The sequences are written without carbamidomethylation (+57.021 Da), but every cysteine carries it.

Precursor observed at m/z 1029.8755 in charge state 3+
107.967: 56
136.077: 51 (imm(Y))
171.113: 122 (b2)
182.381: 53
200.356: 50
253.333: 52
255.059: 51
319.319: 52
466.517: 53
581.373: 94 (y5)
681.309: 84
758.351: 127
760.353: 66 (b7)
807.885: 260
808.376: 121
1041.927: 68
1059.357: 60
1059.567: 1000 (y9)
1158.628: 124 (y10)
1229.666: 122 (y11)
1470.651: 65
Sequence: AVLTMDETGTEAAAATVLLAVPYSMPPIVR (prob. 0.60)
Measured neutral mass: 3086.605 Da

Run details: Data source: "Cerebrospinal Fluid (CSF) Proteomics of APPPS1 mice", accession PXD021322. Species sampled: Mus musculus. Sample conditions: material: cerebrospinal fluid; time: adult. Digestion: trypsin. Mass spectrometer: Q Exactive. Fragmentation method: HCD.